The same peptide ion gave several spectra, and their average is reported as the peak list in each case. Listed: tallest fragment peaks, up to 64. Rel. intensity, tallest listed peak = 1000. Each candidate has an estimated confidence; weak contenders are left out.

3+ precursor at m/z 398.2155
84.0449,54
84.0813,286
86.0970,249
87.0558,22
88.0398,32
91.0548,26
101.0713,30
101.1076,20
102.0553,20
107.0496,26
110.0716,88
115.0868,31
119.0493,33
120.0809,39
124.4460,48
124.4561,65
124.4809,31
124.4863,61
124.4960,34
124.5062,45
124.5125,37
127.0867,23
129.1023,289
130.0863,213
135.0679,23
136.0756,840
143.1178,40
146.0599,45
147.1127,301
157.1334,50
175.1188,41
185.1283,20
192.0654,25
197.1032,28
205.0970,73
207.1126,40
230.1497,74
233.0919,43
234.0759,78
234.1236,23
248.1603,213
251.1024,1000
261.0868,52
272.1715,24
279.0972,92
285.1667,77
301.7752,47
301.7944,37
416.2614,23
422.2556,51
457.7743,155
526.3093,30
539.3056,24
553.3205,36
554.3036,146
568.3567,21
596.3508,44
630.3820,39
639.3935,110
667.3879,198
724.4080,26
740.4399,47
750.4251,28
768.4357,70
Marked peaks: immonium K-17 (84.0813) | immonium L/I (86.0970) | a1 (88.0398) | immonium K (101.1076) | y1-18 (129.1023) | y1-17 (130.0863) | immonium Y (136.0756) | y1 (147.1127) | internal AL-28 (157.1334) | internal AL (185.1283) | y2-18 (230.1497) | y2 (248.1603) | a2 (251.1024) | b2-18 (261.0868) | b2 (279.0972) | internal AGR (285.1667) | y8^2+ (422.2556) | y9^2+ (457.7743) | y10^2+ (539.3056) | y6 (630.3820)
Candidate: N(deam)YAGRPTALTK [confident, 99%]
PTMs: deamidation on N1
Backbone bonds with an ion: 6 of 10
Protein match: Tryptophan synthase beta chain (trpB, P0A879)
Organism: Escherichia coli
Residues the ladder does not order: G4-R5, P6-L9

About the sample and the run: The origin of the sample is Escherichia coli. The technique used to fragment the peptides was HCD.